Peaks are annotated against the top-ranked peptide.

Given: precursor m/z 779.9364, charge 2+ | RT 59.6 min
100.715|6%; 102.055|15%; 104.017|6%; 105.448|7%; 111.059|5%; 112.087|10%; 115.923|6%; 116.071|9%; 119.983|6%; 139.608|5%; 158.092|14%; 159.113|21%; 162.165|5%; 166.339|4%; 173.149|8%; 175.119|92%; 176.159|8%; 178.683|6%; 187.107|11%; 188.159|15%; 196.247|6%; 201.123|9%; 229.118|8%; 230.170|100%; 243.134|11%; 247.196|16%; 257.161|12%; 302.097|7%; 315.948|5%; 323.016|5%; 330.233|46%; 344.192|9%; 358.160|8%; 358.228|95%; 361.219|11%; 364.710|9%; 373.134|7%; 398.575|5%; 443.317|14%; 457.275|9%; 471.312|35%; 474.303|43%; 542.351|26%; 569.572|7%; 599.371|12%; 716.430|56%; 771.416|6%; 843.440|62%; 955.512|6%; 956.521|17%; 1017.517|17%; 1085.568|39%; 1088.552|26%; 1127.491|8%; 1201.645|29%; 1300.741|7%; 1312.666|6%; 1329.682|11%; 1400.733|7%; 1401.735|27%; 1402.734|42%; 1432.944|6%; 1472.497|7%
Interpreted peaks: y1 (175.12) | y3 (361.22) | y4 (474.30) | y6 (716.43) | y9 (1017.52) | y10 (1088.55) | y11 (1201.65) | b1 (358.23) | b2 (471.31) | b3 (542.35) | b4 (599.37) | b6 (843.44) | b7 (956.52) | b8 (1085.57) | y1-NH3 (158.09) | y2-NH3 (257.16) | y3-NH3 (344.19) | y4-NH3 (457.28) | a1 (330.23) | a2 (443.32) | parent-NH3^2+ (771.42) | internal SV-CO (159.11) | internal SV (187.11) | internal IS (201.12) | internal DL (229.12) | internal LE (243.13) | internal GED (302.10) | internal EDL (358.16) | internal AGED (373.13) | immonium E (102.06) | immonium R-NH3 (112.09) | intact tag (230.17)
Ranked matches:
#1 (+229.16)-QLAGEDLEISVR: near certain
Modifications: a TMT 6/10/11-plex tag on the N-terminus
Calculated monoisotopic mass: 1557.8565 Da
Precursor mass error: +1.1 ppm
Intensity explained: 76%
Measured neutral mass: 1557.858 Da

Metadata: Organism: Oryctolagus cuniculus. Experimental condition: strain: New Zealand White; material: left ventricular myocardium; tmt channels: daunorubicin-treated and saline control, 3 animals each. Protein cleavage by trypsin. Instrument: Q Exactive (fragmentation by HCD).